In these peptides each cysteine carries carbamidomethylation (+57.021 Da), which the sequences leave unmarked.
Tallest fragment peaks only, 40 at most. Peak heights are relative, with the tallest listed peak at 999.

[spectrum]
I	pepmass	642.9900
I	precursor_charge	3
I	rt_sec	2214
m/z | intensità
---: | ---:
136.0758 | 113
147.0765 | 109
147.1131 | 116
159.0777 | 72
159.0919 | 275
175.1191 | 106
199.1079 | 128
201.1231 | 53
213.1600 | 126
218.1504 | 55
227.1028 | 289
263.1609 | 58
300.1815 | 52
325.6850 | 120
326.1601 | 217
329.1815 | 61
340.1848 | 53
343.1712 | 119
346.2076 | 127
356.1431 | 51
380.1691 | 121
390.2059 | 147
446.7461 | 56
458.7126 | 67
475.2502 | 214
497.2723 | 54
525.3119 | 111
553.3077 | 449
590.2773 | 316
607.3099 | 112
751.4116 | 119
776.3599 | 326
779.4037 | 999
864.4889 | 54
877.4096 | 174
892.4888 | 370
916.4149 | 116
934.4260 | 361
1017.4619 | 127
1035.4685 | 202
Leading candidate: GERPLPELTGTWDEQAK - very strong
Formula: C84H131N23O29
Calculated mass: 1925.9483 Da
Mass error: -0.1 ppm
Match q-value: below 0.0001
Protein: DEAD/DEAH box helicase (MXAN_4864, Q1D2V0)
Organism: Myxococcus xanthus
Residues whose order the peaks leave open: G1-R3, P4-L5
Peak labels: 147.1131 (y1) | 159.0777 (a2) | 159.0919 (Imm-W) | 199.1079 (int PE-CO) | 201.1231 (y2-NH3) | 218.1504 (y2) | 227.1028 (int PE) | 325.6850 (b6²⁺) | 329.1815 (y3-NH3) | 340.1848 (int LPE) | 343.1712 (b3) | 346.2076 (y3) | 380.1691 (y6-NH3²⁺) | 390.2059 (b7²⁺) | 446.7461 (b8²⁺) | 458.7126 (y8-H2O²⁺) | 475.2502 (y4) | 497.2723 (b9²⁺) | 525.3119 (a5) | 553.3077 (b5) | 590.2773 (y5) | 751.4116 (a7) | 776.3599 (y6) | 779.4037 (b7) | 864.4889 (a8) | 877.4096 (y7) | 892.4888 (b8) | 916.4149 (y8-H2O) | 934.4260 (y8) | 1017.4619 (y9-H2O) | 1035.4685 (y9)

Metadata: In terms of species, the sample is from Myxococcus xanthus DK 1622. Recorded for this sample: strain: DK1622 derivative. Peptides were generated by digestion with trypsin. Tandem mass spectra were obtained on Q Exactive.